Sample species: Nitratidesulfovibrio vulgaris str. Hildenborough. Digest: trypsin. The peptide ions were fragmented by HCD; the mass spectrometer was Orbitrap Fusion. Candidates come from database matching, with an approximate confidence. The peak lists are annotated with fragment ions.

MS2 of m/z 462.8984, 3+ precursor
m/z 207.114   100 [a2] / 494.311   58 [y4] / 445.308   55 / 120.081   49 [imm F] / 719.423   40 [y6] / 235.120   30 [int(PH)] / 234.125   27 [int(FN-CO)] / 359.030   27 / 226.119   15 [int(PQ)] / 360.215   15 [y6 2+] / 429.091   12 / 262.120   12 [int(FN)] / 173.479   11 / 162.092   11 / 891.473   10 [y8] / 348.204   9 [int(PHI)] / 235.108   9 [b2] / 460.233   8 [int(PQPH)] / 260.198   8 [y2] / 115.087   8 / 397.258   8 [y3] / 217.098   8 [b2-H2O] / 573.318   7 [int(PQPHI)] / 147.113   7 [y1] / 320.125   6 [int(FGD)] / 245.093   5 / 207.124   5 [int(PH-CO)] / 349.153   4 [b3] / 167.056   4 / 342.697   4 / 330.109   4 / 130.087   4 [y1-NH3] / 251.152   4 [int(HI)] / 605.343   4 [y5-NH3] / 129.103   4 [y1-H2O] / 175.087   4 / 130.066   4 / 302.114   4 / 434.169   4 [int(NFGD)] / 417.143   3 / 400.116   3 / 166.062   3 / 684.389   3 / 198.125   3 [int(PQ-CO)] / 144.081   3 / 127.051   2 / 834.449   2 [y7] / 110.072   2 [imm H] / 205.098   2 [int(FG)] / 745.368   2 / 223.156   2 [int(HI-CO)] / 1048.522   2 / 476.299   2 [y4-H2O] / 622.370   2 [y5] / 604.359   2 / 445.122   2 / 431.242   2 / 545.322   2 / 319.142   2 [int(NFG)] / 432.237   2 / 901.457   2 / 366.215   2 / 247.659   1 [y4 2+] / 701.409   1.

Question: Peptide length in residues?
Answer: Residues: 12.

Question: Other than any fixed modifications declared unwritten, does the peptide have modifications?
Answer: The answer is no.

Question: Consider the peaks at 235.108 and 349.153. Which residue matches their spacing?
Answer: Taking the difference yields 114.045, in agreement with asparagine (N), residue mass 114.043.

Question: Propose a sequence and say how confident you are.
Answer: SFNFGDPQPHIK - 99%